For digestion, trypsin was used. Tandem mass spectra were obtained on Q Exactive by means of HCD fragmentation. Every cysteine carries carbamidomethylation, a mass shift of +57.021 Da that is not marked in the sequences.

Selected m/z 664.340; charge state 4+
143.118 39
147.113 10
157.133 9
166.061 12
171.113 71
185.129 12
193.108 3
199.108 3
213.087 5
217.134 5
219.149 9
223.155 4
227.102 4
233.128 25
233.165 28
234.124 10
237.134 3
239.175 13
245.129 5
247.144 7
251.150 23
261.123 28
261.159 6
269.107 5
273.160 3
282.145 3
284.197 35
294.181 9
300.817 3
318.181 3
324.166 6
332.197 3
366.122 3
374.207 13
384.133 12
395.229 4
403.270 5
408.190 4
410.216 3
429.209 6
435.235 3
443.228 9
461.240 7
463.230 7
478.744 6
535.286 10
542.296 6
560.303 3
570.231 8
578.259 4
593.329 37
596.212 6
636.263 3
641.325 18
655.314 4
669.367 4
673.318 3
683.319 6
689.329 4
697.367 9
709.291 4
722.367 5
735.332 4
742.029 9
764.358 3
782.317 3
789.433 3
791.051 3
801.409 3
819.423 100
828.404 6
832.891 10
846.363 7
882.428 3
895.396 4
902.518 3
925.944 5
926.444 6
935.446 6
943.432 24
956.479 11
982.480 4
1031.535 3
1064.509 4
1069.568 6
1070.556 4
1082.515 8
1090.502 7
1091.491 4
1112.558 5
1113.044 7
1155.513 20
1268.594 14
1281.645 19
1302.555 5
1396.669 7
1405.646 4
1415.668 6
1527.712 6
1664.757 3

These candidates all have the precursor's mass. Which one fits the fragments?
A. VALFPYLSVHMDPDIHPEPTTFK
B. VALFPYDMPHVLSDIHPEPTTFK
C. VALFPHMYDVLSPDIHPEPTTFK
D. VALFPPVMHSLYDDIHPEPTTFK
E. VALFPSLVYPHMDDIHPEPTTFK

It's A: VALFPYLSVHMDPDIHPEPTTFK. Matched b and y ions: 25 for A, 18 for B, 18 for C, 16 for D and 18 for E.

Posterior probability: 99%
Fragment ions:
m/z 143.12: a2+
m/z 147.11: y1+
m/z 157.13: internal AL-CO
m/z 171.11: b2+
m/z 185.13: internal AL
m/z 199.11: internal PT
m/z 213.09: internal DP
m/z 217.13: internal FP-CO
m/z 223.16: internal IH-CO
m/z 227.10: internal PE
m/z 233.13: internal PY-CO
m/z 233.17: internal LF-CO
m/z 237.13: internal VH
m/z 245.13: internal FP
m/z 251.15: internal IH
m/z 261.12: internal PY
m/z 261.16: internal LF
m/z 269.11: internal HM
m/z 284.20: b3+
m/z 294.18: y2+
m/z 324.17: internal SVH
m/z 332.20: internal ALF
m/z 374.21: internal PYL
m/z 384.13: internal HMD
m/z 395.23: y3+
m/z 408.19: internal FPY
m/z 410.22: y7++
m/z 461.24: internal PYLS
m/z 463.23: internal PDIH
m/z 478.74: y8++
m/z 535.29: y9++
m/z 560.30: internal PYLSV
m/z 593.33: y5+
m/z 641.33: y11++
m/z 673.32: internal PEPTTF
m/z 689.33: internal PDIHPE
m/z 697.37: internal PYLSVH
m/z 722.37: y6+
m/z 742.03: y19+++
m/z 764.36: y13++
m/z 791.05: y20+++
m/z 801.41: y7-H2O+
m/z 819.42: y7+
m/z 832.89: y14++
m/z 882.43: y15++
m/z 925.94: y16++
m/z 926.44: y16++ isotope
m/z 956.48: y8+
m/z 982.48: y17++
m/z 1069.57: y9+
m/z 1281.65: y11+
m/z 1396.67: y12+
m/z 1527.71: y13+
m/z 1664.76: y14+